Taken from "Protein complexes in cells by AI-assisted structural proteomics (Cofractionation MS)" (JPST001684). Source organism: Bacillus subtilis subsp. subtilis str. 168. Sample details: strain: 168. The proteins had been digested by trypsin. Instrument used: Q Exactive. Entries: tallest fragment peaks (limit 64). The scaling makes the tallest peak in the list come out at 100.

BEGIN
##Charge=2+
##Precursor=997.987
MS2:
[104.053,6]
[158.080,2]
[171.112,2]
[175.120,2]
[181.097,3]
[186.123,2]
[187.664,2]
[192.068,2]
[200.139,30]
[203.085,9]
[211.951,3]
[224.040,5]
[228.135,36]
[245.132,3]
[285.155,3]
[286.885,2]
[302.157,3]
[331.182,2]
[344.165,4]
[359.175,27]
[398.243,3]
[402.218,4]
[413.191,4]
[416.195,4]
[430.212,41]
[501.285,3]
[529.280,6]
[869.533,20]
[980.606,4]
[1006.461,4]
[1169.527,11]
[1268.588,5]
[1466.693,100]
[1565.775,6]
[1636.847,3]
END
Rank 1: NIMAVPTVYLN[Ammonia-loss]GESFGSGR
How sure: very low, 35%
Precursor neutral mass: 1993.959 Da
What each peak is: 175.120 [y1+], 1006.461 [y10+], 1169.527 [y11+], 1268.588 [y12+], 1466.693 [y14+], 1565.775 [y15+], 228.135 [b2+], 359.175 [b3+], 430.212 [b4+], 529.280 [b5+], 413.191 [b4-NH3+], 200.139 [a2+], 331.182 [a3+], 402.218 [a4+], 501.285 [a5+], 171.112 [int AV], 203.085 [int MA], 245.132 [int IM], 104.053 [imm M]